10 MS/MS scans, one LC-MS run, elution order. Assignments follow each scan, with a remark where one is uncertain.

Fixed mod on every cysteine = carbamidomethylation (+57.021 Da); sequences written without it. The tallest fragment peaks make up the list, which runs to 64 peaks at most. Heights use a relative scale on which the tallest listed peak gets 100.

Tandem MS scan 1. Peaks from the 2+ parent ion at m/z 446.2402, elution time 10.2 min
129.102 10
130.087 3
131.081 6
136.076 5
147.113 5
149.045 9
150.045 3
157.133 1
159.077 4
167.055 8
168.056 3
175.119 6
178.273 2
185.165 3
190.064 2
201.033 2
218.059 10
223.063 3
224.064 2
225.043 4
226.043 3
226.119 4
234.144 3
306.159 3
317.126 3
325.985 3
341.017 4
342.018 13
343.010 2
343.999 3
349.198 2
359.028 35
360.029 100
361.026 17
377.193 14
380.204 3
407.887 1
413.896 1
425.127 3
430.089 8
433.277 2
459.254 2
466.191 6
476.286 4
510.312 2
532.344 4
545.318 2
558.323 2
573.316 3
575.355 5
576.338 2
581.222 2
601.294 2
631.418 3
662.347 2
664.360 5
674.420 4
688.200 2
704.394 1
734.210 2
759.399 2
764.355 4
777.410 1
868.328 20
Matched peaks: 147.113 [y1], 476.286 [y4], 575.355 [y5], 674.420 [y6], 218.059 [b2], 317.126 [b3], 129.102 [y1-H2O], 130.087 [y1-NH3], 459.254 [y4-NH3], 558.323 [y5-NH3], 190.064 [a2]
First choice: GCVVGTK[Carbamyl]K (prob. 0.35); else other (prob. 0.65)

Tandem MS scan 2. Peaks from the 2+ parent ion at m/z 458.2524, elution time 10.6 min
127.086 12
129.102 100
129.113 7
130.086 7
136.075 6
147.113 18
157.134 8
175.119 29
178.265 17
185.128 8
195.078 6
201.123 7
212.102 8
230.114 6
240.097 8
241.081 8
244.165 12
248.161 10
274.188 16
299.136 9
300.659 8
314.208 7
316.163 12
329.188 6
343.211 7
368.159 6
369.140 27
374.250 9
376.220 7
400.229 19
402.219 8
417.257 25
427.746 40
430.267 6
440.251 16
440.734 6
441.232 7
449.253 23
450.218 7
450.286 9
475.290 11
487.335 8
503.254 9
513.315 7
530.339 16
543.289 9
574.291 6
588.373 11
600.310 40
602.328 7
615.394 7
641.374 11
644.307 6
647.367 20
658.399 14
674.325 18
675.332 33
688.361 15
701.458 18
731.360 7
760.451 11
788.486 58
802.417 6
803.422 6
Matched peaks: 175.119 [y1], 417.257 [y3], 530.339 [y4], 658.399 [y5], 329.188 [y2-NH3], 400.229 [y3-NH3], 513.315 [y4-NH3], 641.374 [y5-NH3], 240.097 [b2-H2O], 241.081 [b2-NH3], 368.159 [b3-H2O], 369.140 [b3-NH3], 230.114 [a2], 449.253 [precursor-H2O²⁺], 129.113 [immonium R]
First choice: QEQIAK[Carbamyl]R (prob. 0.90)

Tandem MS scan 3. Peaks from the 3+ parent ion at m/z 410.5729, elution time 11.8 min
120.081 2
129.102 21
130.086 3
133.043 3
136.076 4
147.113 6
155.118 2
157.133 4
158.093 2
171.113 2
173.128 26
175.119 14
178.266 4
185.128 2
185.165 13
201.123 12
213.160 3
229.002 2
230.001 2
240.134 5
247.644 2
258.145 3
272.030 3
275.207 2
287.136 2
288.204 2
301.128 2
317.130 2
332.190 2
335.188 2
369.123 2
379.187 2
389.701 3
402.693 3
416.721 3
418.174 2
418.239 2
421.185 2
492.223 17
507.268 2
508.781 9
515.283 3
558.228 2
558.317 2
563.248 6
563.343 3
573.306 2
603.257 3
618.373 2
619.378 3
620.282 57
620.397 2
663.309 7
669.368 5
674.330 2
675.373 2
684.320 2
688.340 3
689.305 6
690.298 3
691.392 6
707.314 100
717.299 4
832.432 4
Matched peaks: 147.113 [y1], 275.207 [y2], 669.368 [y5], 335.188 [y5²⁺], 832.432 [y6], 416.721 [y6²⁺], 508.781 [y8²⁺], 558.317 [y9²⁺], 213.160 [b2], 129.102 [y1-H2O], 130.086 [y1-NH3], 515.283 [y4-NH3], 258.145 [y4-NH3²⁺], 185.165 [a2], 136.076 [immonium Y]
First choice: LVALYHQEKK at M+1 (prob. 0.85); else other (prob. 0.15)

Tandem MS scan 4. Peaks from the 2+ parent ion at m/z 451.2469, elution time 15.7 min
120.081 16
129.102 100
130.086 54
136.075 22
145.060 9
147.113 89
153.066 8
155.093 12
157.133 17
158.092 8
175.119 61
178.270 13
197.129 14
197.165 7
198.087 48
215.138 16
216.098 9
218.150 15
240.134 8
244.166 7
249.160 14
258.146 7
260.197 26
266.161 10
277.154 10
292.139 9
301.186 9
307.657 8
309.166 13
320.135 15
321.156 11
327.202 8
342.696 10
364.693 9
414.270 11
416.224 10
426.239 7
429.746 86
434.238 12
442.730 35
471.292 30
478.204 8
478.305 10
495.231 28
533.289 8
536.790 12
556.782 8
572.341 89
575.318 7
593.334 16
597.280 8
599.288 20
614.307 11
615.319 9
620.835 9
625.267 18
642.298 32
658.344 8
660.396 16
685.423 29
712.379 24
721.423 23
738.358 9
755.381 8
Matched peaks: 147.113 [y1], 260.197 [y2], 478.305 [y4], 593.334 [y5], 721.423 [y6], 309.166 [b2], 495.231 [b4], 642.298 [b5], 755.381 [b6], 129.102 [y1-H2O], 130.086 [y1-NH3], 575.318 [y5-H2O], 292.139 [b2-NH3], 478.204 [b4-NH3], 625.267 [b5-NH3], 738.358 [b6-NH3], 614.307 [a5], 442.730 [precursor-NH3²⁺], 120.081 [immonium F]
First choice: [Carbamyl]-HKDAFLK (prob. 0.85); else other (prob. 0.15)

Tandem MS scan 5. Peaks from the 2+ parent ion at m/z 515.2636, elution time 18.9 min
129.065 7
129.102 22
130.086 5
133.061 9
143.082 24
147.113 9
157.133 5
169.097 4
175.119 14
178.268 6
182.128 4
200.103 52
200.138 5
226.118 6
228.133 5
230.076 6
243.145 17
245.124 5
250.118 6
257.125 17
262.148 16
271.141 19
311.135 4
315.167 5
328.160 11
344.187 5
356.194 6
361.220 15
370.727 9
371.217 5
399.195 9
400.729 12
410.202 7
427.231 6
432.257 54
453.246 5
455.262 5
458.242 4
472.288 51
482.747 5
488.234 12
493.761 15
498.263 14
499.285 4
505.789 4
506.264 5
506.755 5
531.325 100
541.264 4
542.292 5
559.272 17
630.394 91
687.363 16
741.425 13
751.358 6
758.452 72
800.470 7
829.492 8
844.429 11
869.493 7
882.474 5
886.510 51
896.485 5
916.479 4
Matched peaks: 147.113 [y1], 488.234 [y4], 559.272 [y5], 687.363 [y6], 344.187 [y6²⁺], 400.729 [y7²⁺], 458.242 [y8²⁺], 230.076 [b2], 542.292 [b5], 129.102 [y1-H2O], 130.086 [y1-NH3], 541.264 [y5-H2O], 453.246 [b4-H2O], 751.358 [b7-NH3], 315.167 [a3], 506.755 [precursor-NH3²⁺]
First choice: [Carbamyl]-ADIKAPEDK (prob. 0.35); else other (prob. 0.65)

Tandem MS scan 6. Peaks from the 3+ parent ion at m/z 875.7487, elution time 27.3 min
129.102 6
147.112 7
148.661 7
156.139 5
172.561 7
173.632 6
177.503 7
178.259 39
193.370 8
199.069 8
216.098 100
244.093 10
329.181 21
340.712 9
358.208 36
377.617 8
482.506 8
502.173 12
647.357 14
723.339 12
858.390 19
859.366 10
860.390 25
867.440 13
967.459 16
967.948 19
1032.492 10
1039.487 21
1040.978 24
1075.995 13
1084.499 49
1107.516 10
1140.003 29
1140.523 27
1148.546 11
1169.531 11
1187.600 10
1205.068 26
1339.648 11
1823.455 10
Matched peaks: 147.112 [y1], 867.440 [y8], 1039.487 [y10], 860.390 [y16²⁺], 967.459 [y18²⁺], 1040.978 [y19²⁺], 1084.499 [y20²⁺], 1205.068 [y22²⁺], 216.098 [b2], 329.181 [b3], 129.102 [y1-H2O], 1075.995 [y20-NH3²⁺], 1140.003 [y21-NH3²⁺], 199.069 [b2-NH3]
First choice: SQLQSFTIHEDAVEGDHSGHSSKK at M+1 (prob. 0.90)

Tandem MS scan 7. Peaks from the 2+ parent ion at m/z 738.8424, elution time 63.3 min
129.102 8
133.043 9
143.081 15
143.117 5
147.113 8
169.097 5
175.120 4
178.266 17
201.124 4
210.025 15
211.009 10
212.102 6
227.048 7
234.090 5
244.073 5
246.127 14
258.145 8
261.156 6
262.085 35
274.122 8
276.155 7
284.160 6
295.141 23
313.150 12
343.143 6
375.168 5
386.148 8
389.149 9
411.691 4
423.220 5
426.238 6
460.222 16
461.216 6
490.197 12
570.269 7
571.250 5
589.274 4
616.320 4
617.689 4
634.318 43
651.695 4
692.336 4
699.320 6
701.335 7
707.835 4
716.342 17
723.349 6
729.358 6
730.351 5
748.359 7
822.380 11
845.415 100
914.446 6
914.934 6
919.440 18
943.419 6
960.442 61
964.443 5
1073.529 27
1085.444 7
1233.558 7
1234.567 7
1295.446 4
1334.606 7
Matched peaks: 147.113 [y1], 276.155 [y2], 423.220 [y3], 634.318 [y5], 748.359 [y6], 845.415 [y7], 960.442 [y8], 1073.529 [y9], 1233.558 [y10], 1334.606 [y11], 143.081 [b1], 129.102 [y1-H2O], 258.145 [y2-H2O], 730.351 [y6-H2O], 943.419 [y8-NH3], 386.148 [b3-H2O], 212.102 [internal PN], 234.090 [internal TC-CO], 244.073 [internal TC-H2O], 246.127 [internal CI-CO], 262.085 [internal TC], 274.122 [internal CI], 375.168 [internal TCI], 389.149 [internal CID], 490.197 [internal TCID], 570.269 [internal PNPNF], 133.043 [immonium C(cam)], 1234.567 [y10 M+1]
First choice: [Carbamyl]-VTCIDPNPNFEK (prob. 0.90)

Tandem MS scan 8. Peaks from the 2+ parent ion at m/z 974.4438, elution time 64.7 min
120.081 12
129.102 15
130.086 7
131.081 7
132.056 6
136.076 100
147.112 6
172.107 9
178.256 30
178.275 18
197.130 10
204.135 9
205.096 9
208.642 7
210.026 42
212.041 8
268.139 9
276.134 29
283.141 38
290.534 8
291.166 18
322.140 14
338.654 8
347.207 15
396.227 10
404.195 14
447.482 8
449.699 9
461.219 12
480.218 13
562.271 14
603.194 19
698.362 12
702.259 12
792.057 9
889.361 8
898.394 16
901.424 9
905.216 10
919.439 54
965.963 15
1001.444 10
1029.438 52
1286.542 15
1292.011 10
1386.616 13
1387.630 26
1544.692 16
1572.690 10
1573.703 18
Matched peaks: 147.112 [y1], 698.362 [y5], 1286.542 [y11], 1387.630 [y12], 1573.703 [y13], 205.096 [b2], 276.134 [b3], 129.102 [y1-H2O], 130.086 [y1-NH3], 120.081 [immonium F]
First choice: FGAVWTGDN[Deamidated]TAEWDHLK (prob. 0.70); else other (prob. 0.30)

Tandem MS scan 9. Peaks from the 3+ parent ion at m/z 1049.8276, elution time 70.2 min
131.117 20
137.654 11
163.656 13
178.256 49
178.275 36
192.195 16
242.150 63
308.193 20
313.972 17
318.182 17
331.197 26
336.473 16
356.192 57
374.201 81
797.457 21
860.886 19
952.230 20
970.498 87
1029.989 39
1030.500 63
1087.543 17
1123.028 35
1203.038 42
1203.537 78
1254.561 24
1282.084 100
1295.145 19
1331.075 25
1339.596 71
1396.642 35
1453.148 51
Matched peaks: 970.498 [y9], 1029.989 [y18²⁺], 1123.028 [y20²⁺], 1203.038 [y21²⁺], 1282.084 [y23²⁺], 1339.596 [y24²⁺], 1453.148 [y26²⁺], 242.150 [b2], 356.192 [b3], 1331.075 [y24-NH3²⁺], 1030.500 [y18²⁺ M+1], 1203.537 [y21²⁺ M+1]
First choice: LQNLDGTCADSYSFVFSRDPNGLSPETR at M+1 (prob. 0.90)

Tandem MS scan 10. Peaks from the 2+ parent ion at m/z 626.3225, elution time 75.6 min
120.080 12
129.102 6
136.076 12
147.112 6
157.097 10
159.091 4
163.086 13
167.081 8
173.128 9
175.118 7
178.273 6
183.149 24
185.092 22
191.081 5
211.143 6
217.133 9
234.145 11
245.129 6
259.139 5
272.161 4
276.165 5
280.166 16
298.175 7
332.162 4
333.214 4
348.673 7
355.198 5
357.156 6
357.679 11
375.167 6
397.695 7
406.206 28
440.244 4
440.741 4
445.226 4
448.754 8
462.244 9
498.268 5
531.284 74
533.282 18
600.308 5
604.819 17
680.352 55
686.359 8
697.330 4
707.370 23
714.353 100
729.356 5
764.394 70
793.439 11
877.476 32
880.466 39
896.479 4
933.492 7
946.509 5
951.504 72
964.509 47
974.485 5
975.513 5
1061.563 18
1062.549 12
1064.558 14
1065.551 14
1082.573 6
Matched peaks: 147.112 [y1], 234.145 [y2], 333.214 [y3], 707.370 [y6], 764.394 [y7], 877.476 [y8], 964.509 [y9], 1061.563 [y10], 531.284 [y10²⁺], 191.081 [b1], 375.167 [b3], 129.102 [y1-H2O], 357.156 [b3-H2O], 163.086 [a1], 280.166 [internal PSL-H2O], 298.175 [internal PSL], 355.198 [internal PSLG], 120.080 [immonium F], 136.076 [immonium Y]
First choice: [Carbamyl]-FPSLGPYNVSK (prob. 0.85); else other (prob. 0.15)

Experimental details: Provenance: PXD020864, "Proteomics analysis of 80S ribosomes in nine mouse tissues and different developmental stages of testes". Material from Mus musculus was analysed. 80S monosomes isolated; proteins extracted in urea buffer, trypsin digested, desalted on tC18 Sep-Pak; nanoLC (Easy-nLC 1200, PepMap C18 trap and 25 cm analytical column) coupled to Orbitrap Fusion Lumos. Protease for the digest: trypsin. Instrument: Orbitrap Fusion Lumos (fragmentation by HCD).